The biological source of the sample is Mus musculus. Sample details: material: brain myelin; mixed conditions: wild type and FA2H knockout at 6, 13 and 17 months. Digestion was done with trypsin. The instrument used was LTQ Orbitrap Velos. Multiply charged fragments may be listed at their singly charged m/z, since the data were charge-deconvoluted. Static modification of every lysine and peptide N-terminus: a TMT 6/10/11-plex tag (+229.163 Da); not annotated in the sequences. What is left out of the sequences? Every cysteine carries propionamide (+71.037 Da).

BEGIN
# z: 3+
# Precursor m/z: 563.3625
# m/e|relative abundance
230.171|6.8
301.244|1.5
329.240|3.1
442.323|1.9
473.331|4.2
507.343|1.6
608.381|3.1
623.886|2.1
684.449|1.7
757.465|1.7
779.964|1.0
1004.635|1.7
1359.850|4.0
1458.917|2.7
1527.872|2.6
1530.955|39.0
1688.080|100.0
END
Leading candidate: VIIECKPK (0.90)
Modifications: only the fixed ones; Formula: C69[13C]12H141N14[15N]3O18S; Calculated monoisotopic mass: 1687.0675 Da; Mass error: -1.1 ppm; Share of listed intensity explained: 73%; Backbone bonds with an ion: 4 of 7; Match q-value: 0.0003; Protein match: Contactin-1 (Cntn1, P12960); Residues: 432-439; Order taken from the database: I3-E4, C5-K6, P7-K8
Marked peaks: 1688.080 parent | 230.171 cleaved tag | 473.331 y2 | 1359.850 y7 | 329.240 b1 | 608.381 b6++ | 623.886 y6++ | 442.323 b2 | 684.449 b4 | 1004.635 y4 | 301.244 a1